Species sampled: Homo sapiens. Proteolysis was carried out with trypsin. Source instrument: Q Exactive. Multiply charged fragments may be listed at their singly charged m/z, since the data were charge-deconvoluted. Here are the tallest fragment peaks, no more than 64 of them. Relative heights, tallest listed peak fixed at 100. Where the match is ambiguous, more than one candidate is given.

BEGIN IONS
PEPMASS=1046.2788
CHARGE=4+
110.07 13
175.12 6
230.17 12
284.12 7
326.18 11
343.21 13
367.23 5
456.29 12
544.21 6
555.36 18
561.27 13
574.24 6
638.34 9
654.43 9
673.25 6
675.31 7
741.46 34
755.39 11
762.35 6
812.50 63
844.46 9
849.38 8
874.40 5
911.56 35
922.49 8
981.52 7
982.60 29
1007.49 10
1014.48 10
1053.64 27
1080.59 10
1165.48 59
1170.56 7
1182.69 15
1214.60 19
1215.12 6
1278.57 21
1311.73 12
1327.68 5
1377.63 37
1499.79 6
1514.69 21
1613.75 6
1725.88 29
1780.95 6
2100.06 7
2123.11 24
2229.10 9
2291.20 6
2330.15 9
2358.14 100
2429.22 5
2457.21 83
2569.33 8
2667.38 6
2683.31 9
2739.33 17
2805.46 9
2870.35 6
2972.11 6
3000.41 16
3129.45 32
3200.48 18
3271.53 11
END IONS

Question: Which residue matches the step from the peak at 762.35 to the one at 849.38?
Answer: The peaks are 87.03 apart, matching serine (S) with residue mass 87.03.

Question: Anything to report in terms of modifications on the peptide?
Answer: The answer is yes: a TMT 6/10/11-plex tag on the N-terminus, deamidation on N3 and a TMT 6/10/11-plex tag on K15.

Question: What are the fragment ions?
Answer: Imm-H 110.07, y1 175.12, whole tag 230.17, int PEG 284.12, y3-NH3 326.18, y3 343.21, y4 456.29, int PEGME 544.21, y5 555.36, b3 561.27, y6 654.43, int PEGMEE 673.25, b4 675.31, y7 741.46, b5 762.35, y8 812.50, b6 849.38, y9 911.56, y10 982.60, y11 1053.64, b9 1165.48, y12 1182.69, b10 1278.57, y13 1311.73, b11 1377.63, y15 1499.79, b12 1514.69, b13 1613.75, y17 1725.88, b15 2100.06, b16 2229.10, a17 2330.15, b17 2358.14, a18 2429.22, b18 2457.21, y22 2569.33, b20 2683.31, y24 2805.46, b23 3000.41, b24 3129.45, b25 3200.48, b26 3271.53

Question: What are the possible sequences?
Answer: [TMT6plex]-SEN[Deamidated]NSSNSDIVHVEK[TMT6plex]EEVPEGMEEAAVASVVLPAR
Match confidence: high, 95%

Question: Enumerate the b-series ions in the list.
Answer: b3, b4, b5, b6, b9, b10, b11, b12, b13, b15, b16, b17, b18, b20, b23, b24, b25 and b26.

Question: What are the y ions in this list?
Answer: y1, y3, y4, y5, y6, y7, y8, y9, y10, y11, y12, y13, y15, y17, y22 and y24.

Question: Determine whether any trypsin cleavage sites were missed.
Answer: Missed after K15; count 1.